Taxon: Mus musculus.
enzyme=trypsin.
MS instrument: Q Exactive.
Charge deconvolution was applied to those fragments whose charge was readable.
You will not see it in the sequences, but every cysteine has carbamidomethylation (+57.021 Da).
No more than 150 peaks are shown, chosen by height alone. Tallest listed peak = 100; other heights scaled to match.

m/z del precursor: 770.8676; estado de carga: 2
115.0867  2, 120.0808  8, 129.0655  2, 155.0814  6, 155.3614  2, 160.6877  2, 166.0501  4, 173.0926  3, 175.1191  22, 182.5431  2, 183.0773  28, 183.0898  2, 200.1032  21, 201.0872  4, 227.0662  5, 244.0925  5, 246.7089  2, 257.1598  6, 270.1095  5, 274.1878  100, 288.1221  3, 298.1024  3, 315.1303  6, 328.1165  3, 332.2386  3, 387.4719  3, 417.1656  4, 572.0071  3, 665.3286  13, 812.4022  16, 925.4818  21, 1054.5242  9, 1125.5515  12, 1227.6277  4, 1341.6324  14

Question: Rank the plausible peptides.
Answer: {"AQDTAELFFEDVR": 0.99}

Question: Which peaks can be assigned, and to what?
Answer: 175.1191 is y1; 274.1878 is y2; 665.3286 is y5; 812.4022 is y6; 925.4818 is y7; 1054.5242 is y8; 1125.5515 is y9; 1341.6324 is y11; 200.1032 is b2; 315.1303 is b3; 257.1598 is y2-NH3; 183.0773 is b2-NH3; 298.1024 is b3-NH3; 155.0814 is int. TA-H2O; 173.0926 is int. TA; 201.0872 is int. AE; 244.0925 is int. QD; 270.1095 is int. DTA-H2O; 288.1221 is int. DTA; 417.1656 is int. DTAE; 120.0808 is Imm-F

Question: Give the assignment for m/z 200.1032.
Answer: Peak m/z 200.1032 -> b2: the first 2 residues (AQ), charge 1+.